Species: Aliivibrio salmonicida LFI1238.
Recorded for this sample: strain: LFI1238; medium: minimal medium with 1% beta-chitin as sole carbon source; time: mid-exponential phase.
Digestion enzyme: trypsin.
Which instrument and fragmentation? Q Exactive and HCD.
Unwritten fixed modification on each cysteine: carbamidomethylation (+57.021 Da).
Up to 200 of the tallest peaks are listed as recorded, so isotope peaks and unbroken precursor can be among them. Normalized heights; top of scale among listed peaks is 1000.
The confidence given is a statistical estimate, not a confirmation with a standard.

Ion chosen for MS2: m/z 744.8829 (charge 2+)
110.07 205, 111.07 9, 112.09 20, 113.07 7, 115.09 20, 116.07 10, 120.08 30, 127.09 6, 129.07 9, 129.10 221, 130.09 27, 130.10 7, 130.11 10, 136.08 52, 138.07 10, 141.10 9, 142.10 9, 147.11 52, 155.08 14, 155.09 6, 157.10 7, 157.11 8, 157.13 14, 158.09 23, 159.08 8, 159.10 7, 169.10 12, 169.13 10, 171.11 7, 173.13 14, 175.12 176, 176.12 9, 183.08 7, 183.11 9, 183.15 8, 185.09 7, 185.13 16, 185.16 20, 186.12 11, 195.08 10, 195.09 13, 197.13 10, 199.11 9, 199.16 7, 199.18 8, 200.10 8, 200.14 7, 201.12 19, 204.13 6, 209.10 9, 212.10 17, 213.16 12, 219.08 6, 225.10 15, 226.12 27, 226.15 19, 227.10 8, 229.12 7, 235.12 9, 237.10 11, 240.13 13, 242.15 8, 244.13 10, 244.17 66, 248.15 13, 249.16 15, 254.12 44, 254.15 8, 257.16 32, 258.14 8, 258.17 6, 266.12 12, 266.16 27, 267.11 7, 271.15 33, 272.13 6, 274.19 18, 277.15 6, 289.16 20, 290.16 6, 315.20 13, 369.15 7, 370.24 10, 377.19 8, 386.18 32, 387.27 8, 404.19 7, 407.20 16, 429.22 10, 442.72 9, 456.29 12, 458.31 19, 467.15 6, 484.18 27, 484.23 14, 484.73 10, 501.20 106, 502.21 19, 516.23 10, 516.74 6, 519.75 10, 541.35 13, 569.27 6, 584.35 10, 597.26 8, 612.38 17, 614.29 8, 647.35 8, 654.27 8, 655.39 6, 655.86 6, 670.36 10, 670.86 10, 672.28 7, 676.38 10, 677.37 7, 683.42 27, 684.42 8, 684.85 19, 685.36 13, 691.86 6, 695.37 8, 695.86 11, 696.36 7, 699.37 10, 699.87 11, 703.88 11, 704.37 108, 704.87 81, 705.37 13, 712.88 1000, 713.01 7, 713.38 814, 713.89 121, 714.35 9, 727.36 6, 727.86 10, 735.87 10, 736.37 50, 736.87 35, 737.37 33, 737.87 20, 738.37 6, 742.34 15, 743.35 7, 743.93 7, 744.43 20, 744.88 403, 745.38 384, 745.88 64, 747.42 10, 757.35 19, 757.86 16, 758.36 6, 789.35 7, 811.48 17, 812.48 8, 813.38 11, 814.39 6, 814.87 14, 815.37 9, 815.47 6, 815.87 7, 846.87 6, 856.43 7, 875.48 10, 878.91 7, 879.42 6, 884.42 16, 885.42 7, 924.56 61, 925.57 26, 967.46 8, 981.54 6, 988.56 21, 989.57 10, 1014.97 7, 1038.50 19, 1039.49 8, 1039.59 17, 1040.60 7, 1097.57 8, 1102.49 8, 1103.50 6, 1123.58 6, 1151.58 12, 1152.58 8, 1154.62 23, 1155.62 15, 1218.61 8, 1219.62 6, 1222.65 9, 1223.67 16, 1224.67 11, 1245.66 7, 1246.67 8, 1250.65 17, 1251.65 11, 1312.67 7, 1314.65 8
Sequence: NRDDLQAAM[+15.9949]AIVR
How sure: 99%
Elemental formula: C60H105N21O21S
Calculated mass: 1487.7515 Da
Precursor error: -0.1 ppm
Explained intensity: 67%
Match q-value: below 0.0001
Protein: Nucleotide-binding protein VSAL_I1728 (VSAL_I1728, B6EN03)
Organism: Aliivibrio salmonicida
Measured neutral mass: 1487.751 Da
Order taken from the database: N1-R2
Annotation: 712.88 = parent-CH4SO²⁺, 713.38 = parent-CH4SO²⁺+i, 744.88 = parent²⁺, 745.38 = parent²⁺+i, 175.12 = y1, 713.89 = parent-CH4SO²⁺+2i, 501.20 = b4, 745.88 = parent²⁺+2i, 924.56 = y9-CH4SO, 736.37 = parent-NH3²⁺, 254.12 = b2-NH3, 736.87 = parent-NH3²⁺+i, 271.15 = b2, 737.37 = parent-NH3²⁺+2i, 257.16 = y2-NH3, 386.18 = b3, 484.18 = b4-NH3, 683.42 = y7-CH4SO, 925.57 = y9-CH4SO+i, 1154.62 = y11-CH4SO, 158.09 = y1-NH3, 988.56 = y9, 737.87 = parent-NH3²⁺+3i, 112.09 = Imm-R-NH3, 502.21 = b4+i, 1038.50 = b10-CH4SO, 458.31 = y4, 274.19 = y2, 1039.59 = y10-CH4SO, 1250.65 = b12-CH4SO, 811.48 = y8-CH4SO, 612.38 = y6-CH4SO, 884.42 = b8, 407.20 = b7²⁺, 1155.62 = y11-CH4SO+i, 742.34 = b6, 541.35 = y5-CH4SO, 1151.58 = b11-CH4SO, 1251.65 = b12-CH4SO+i, 813.38 = b7, 747.42 = y7, 676.38 = y6, 516.23 = b9²⁺, 370.24 = y3-NH3, 875.48 = y8, 735.87 = parent-H2O²⁺, 989.57 = y9+i, 442.72 = b8²⁺, 176.12 = y1+i, 714.35 = a6, 614.29 = b5, 1314.65 = b12, 157.11 = y1-H2O, 812.48 = y8-CH4SO+i, 1152.58 = b11-CH4SO+i, 684.42 = y7-CH4SO+i, 1039.49 = b10-CH4SO+i, 597.26 = b5-NH3, 967.46 = b9-CH4SO, 1102.49 = b10, 387.27 = y3, 1218.61 = y11, 856.43 = a8, 1040.60 = y10-CH4SO+i, 369.15 = b3-NH3, 743.35 = b6+i, 885.42 = b8+i, 516.74 = b9²⁺+i, 1103.50 = b10+i, 1219.62 = y11+i, 814.39 = b7+i